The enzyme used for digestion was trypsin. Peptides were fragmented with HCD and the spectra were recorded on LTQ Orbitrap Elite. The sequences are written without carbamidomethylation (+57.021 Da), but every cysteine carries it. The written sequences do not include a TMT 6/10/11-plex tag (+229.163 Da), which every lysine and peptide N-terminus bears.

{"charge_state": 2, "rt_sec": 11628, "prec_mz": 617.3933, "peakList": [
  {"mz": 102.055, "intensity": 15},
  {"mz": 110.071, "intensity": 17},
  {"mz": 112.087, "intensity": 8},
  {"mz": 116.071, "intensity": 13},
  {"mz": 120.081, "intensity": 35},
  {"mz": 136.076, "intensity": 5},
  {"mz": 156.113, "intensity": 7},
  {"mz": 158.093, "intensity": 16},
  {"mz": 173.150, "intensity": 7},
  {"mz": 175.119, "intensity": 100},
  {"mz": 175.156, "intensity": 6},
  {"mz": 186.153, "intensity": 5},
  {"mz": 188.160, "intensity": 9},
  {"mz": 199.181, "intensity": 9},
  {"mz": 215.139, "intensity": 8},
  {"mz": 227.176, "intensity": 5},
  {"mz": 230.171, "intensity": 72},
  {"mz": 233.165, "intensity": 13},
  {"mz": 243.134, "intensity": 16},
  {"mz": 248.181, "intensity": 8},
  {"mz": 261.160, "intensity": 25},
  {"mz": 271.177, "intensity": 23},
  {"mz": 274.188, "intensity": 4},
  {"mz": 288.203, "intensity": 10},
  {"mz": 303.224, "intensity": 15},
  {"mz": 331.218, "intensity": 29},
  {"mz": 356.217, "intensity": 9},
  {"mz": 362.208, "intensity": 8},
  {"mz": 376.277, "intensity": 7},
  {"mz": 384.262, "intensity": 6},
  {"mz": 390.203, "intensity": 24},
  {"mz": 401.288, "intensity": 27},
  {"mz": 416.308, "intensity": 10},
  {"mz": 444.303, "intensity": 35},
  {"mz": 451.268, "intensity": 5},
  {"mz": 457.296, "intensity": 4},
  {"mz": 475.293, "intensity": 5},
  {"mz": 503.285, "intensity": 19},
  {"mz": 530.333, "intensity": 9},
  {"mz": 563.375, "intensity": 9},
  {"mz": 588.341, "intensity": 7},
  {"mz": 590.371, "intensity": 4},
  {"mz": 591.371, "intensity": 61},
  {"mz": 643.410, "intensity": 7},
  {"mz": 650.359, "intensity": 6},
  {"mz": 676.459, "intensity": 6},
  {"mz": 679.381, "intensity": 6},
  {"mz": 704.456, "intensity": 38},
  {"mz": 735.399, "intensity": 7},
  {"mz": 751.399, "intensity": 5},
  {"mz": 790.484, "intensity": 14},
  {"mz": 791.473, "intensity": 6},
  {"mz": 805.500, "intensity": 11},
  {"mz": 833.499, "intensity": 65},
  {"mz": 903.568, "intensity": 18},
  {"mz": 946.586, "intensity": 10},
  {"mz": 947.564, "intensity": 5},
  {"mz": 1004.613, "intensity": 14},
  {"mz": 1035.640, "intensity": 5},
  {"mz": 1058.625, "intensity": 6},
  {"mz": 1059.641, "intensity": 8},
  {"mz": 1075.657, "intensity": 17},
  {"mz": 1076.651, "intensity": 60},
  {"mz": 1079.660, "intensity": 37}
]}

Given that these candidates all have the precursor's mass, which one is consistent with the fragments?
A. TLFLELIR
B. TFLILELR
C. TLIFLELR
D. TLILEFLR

Chosen: A (TLFLELIR).

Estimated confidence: high
Interpreted peaks: 102.055 (immonium E) | 112.087 (immonium R-17) | 120.081 (immonium F) | 158.093 (y1-17) | 175.119 (y1) | 199.181 (internal LI-28) | 215.139 (internal LE-28) | 227.176 (internal LI) | 230.171 (intact tag) | 233.165 (internal LF-28) | 243.134 (internal LE) | 261.160 (internal LF) | 271.177 (y2-17) | 288.203 (y2) | 303.224 (a1) | 331.218 (b1) | 356.217 (internal LEL) | 384.262 (y3-17) | 390.203 (internal FLE) | 401.288 (y3) | 416.308 (a2) | 444.303 (b2) | 503.285 (internal LFLE) | 530.333 (y4) | 563.375 (a3) | 591.371 (b3) | 643.410 (y5) | 676.459 (a4) | 704.456 (b4) | 790.484 (y6) | 805.500 (a5) | 833.499 (b5) | 903.568 (y7) | 946.586 (b6)